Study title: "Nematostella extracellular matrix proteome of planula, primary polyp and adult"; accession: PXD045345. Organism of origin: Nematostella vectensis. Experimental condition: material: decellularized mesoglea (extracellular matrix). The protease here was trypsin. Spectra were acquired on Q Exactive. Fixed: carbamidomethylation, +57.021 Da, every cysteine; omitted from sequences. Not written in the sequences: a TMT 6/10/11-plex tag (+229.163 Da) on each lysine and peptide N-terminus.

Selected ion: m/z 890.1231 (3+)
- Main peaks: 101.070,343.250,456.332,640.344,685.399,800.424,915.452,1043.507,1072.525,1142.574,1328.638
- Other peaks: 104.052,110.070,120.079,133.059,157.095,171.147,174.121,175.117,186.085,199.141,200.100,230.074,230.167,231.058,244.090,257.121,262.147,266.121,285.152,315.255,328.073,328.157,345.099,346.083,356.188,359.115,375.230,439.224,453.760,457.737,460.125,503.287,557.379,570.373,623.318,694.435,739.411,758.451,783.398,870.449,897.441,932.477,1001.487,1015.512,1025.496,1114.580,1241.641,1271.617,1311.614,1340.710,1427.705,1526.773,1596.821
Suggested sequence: LLNDDDQVVVGQAAMMVHQLSR
Assignment confidence: 0.99
Modifications: only the fixed ones; Share of listed intensity explained: 94%; Backbone bonds with an ion: 20 of 21; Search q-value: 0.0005; Protein: Armadillo segment polarity protein (NEMVEDRAFT_v1g121854, A7SKL8); Order not fixed by the main ion series: Q12-A13
Fragment assignments:
175.117  y1
262.147  y2
375.230  y3
503.287  y4
640.344  y5
739.411  y6
870.449  y7
1001.487  y8
1072.525  y9
1271.617  y11
1328.638  y12
1427.705  y13
1526.773  y14
343.250  b1
456.332  b2
570.373  b3
685.399  b4
800.424  b5
915.452  b6
1043.507  b7
1142.574  b8
1241.641  b9
1340.710  b10
1596.821  b13
623.318  y5-NH3
1311.614  y12-NH3
783.398  b5-NH3
897.441  b6-H2O
1025.496  b7-H2O
315.255  a1
1015.512  a7
1114.580  a8
157.095  int. VG
171.147  int. VV-CO
186.085  int. GQ
199.141  int. VV
200.100  int. QA
230.074  int. ND
231.058  int. DD
244.090  int. DQ
257.121  int. GQA
266.121  int. HQ
285.152  int. VGQ
328.157  int. GQAA
345.099  int. NDD
346.083  int. DDD
356.188  int. VGQA
359.115  int. DDQ
460.125  int. NDDD
101.070  imm Q
104.052  imm M
110.070  imm H
230.167  intact tag